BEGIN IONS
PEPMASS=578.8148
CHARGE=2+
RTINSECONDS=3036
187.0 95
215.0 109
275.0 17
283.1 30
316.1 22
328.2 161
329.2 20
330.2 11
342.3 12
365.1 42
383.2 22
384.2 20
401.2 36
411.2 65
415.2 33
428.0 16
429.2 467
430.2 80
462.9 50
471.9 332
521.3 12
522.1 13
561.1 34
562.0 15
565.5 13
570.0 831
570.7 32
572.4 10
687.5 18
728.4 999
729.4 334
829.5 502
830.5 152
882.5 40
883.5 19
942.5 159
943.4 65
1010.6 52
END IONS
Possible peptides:
- DVLTPENIQK: firm, 99%
Monoisotopic mass: 1155.6136 Da
Mass error: +1.3 ppm
Share of listed intensity explained: 93%
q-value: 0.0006
Protein: GTP pyrophosphokinase (relA, O54408)
Protein positions: 510-519
Protein's organism: Bacillus subtilis
Neutral mass: 1155.615 Da
Stretches of unproven order: D1-V2, E6-I8
Peaks accounted for:
728.4	y6
570.0	precursor-18(2+)
829.5	y7
429.2	b4
729.4	y6 iso1
471.9	y8(2+)
328.2	b3
942.5	y8
830.5	y7 iso1
215.0	b2
187.0	a2
430.2	b4 iso1
943.4	y8 iso1
411.2	b4-18
1010.6	b9
462.9	y8-18(2+)
882.5	b8
401.2	a4
415.2	y7(2+)
316.1	y5(2+)
883.5	b8 iso1

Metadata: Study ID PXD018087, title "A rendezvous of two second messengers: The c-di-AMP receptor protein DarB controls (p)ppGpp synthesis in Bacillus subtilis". Taxon: Bacillus subtilis subsp. subtilis str. 168. Recorded for this sample: strain: 168; material: affinity pull-down eluate; extract: SDS-PAGE gel band, in-gel trypsin digest. Proteolytic enzyme: trypsin. Fragmentation used: CID. The fragment scans are low resolution (about ±0.5 m/z).